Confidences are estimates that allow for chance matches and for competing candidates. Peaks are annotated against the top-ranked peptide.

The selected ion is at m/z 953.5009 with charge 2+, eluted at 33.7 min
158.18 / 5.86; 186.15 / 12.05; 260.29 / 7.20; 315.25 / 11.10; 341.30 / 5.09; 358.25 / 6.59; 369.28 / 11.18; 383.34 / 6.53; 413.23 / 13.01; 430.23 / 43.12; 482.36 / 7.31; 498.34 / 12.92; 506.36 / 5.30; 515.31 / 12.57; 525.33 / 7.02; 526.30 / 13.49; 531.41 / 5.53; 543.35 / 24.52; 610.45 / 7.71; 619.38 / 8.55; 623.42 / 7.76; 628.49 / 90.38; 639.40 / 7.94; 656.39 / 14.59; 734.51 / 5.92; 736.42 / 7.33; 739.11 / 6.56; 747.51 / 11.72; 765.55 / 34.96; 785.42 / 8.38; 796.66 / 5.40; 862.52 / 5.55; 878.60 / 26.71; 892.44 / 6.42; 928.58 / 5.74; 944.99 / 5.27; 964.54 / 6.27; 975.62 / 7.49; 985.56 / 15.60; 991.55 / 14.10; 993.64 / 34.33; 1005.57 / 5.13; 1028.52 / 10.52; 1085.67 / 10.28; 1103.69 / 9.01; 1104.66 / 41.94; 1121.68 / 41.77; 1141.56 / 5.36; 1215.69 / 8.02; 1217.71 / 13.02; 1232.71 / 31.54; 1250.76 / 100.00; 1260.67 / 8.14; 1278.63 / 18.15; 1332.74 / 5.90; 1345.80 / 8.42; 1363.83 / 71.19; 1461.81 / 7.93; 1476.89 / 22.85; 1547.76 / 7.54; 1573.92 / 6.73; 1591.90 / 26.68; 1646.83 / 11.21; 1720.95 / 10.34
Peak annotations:
* 260.29 = y(2) +IK
* 531.41 = y(5) +TAV
* 628.49 = y(6) +P
* 765.55 = y(7) +H
* 878.60 = y(8) +I
* 993.64 = y(9) +D
* 1121.68 = y(10) +Q
* 1250.76 = y(11) +E
* 1363.83 = y(12) +L
* 1476.89 = y(13) +L
* 1591.90 = y(14) +D
* 796.66 = y(14)²⁺
* 1720.95 = y(15) +E
* 186.15 = b(2) +NA
* 315.25 = b(3) +E
* 430.23 = b(4) +D
* 543.35 = b(5) +L
* 656.39 = b(6) +L
* 785.42 = b(7) +E
* 1028.52 = b(9) +QD
* 1141.56 = b(10) +I
* 1278.63 = b(11) +H
* 1547.76 = b(14) +PTA
* 1646.83 = b(15) +V
* 341.30 = y(3)-H2O
* 610.45 = y(6)-H2O
* 747.51 = y(7)-H2O
* 975.62 = y(9)-H2O
* 1103.69 = y(10)-H2O
* 1104.66 = y(10)-NH3
* 1232.71 = y(11)-H2O
* 1345.80 = y(12)-H2O
* 1573.92 = y(14)-H2O
* 413.23 = b(4)-NH3
* 525.33 = b(5)-H2O
* 526.30 = b(5)-NH3
* 639.40 = b(6)-NH3
* 1260.67 = b(11)-H2O
* 158.18 = a(2)
* 515.31 = a(5)
Peptide: NAEDLLEQDIHPTAVIK
Estimated probability: 99%
Alternative assignments: nothing close
Modified residues: none | Formula: C83H136N22O29 | Theoretical neutral mass: 1904.9844 Da | Error: +1.5 ppm | Matched intensity: 81% | Bonds covered: 13 of 16 | Order not shown by the fragments: N1-A2, T13-A14, I16-K17

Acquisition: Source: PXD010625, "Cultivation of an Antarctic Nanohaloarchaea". Sample details: run type: fraction series; organism: Candidatus Nanohaloarchaeum antarcticus with Halorubrum lacusprofundi (enrichment co-culture); material: cells (whole cell protein extract); extract: SDS-PAGE gel slice, in-gel trypsin digest; fraction: gel slice 52-95 kDa. Proteins were cut into peptides with trypsin. Spectra were acquired on Orbitrap Fusion Lumos. Fragments were measured at unit resolution, so match them within 0.5 m/z.